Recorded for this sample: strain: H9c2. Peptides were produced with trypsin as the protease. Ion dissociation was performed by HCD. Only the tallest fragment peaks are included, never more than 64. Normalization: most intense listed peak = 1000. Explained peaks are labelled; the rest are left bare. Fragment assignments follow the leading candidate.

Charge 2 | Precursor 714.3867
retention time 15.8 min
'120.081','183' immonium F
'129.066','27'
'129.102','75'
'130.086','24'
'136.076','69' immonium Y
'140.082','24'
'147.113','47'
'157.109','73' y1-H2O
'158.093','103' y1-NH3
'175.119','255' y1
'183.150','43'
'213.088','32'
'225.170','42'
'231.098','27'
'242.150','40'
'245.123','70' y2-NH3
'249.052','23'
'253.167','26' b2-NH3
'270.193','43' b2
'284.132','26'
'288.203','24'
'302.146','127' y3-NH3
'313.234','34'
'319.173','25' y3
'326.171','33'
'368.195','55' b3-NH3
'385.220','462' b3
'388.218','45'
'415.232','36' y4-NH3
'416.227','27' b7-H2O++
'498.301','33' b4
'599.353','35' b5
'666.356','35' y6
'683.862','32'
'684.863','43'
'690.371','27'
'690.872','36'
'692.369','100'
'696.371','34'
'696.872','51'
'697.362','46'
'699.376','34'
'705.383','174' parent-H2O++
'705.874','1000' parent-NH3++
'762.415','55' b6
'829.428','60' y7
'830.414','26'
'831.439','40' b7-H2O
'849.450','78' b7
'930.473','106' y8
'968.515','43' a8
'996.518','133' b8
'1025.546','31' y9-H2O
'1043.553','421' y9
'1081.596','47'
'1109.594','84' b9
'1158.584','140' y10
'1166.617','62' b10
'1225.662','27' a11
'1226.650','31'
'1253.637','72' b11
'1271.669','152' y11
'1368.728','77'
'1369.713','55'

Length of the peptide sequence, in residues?
It has 12 residues.

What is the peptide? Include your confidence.
RLDLTYSFLGSR [confident]

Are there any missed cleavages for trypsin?
Yes, 1: after R1.

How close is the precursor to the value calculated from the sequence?
The mass error is +1.4 ppm, as the calculated m/z is 714.3857.